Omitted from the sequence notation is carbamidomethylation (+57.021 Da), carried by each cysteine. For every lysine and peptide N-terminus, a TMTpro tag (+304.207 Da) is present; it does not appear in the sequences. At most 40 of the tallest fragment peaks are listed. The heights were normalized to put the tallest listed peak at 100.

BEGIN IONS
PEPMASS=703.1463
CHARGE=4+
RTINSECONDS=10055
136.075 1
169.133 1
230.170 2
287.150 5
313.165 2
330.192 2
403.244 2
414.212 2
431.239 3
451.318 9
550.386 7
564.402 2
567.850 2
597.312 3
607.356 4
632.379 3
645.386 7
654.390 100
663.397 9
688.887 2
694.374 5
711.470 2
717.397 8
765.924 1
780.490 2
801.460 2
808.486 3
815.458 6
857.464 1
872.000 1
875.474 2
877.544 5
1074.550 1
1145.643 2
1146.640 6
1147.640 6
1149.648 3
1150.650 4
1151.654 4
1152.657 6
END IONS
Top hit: AKFEEYGPVIECDIVK
Certainty: 99%
PTMs: only the fixed ones
Mass error: +0.3 ppm
Cleavages seen: 8 of 15
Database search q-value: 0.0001
Annotated peaks: {"136.08": "immonium Y", "451.32": "y1", "550.39": "y2", "607.36": "b5++", "688.89": "b6++", "717.40": "b7++", "765.92": "b8++", "815.46": "b9++", "872.00": "b10++"}

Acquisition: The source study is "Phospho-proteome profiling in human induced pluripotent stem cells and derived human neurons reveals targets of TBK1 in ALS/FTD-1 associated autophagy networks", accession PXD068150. The sample comes from Homo sapiens. Sample conditions: method: TMTpro 18-plex, Orbitrap HCD MS2. The digesting enzyme was trypsin. Fragmentation used: HCD.